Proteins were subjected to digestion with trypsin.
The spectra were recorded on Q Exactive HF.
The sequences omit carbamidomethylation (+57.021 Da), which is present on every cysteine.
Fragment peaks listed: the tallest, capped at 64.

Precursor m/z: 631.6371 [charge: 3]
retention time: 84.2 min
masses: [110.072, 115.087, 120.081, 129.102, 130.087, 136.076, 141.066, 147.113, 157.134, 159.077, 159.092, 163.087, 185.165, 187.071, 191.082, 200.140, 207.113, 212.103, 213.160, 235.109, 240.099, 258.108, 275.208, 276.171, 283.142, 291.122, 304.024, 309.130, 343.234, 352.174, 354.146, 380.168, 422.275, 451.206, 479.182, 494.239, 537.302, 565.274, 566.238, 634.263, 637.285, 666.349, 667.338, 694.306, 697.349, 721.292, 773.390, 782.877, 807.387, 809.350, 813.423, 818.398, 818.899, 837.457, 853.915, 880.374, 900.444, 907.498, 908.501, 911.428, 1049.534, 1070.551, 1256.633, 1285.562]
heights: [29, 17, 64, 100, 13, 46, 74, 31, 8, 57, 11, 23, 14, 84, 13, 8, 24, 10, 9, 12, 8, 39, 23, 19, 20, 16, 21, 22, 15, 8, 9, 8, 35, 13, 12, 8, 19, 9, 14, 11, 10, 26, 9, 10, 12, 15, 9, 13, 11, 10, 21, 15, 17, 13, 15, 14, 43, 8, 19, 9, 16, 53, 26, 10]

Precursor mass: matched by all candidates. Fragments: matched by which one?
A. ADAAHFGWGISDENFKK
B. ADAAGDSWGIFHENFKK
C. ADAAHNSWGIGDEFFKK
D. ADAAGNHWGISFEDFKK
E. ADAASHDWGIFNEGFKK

The answer is D. Match counts for b and y ions: 9 for A, 9 for B, 10 for C, 17 for D and 10 for E.

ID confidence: almost certain
Peak annotations: imm H = 110.072; imm F = 120.081; y1-H2O = 129.102; y1-NH3 = 130.087; y1 = 147.113; a2 = 159.077; imm W = 159.092; b2 = 187.071; internal-SF-CO = 207.113; internal-SF = 235.109; b3-H2O = 240.099; b3 = 258.108; y2 = 275.208; internal-FK = 276.171; internal-GNH = 309.130; internal-AGNH = 380.168; y3 = 422.275; y4 = 537.302; y5 = 666.349; y11²⁺ = 697.349; y13²⁺ = 782.877; y6 = 813.423; y14²⁺ = 818.398; y14²⁺+i = 818.899; y15²⁺ = 853.915; b9 = 880.374; y7 = 900.444; y16²⁺ = 911.428; y9 = 1070.551; y10 = 1256.633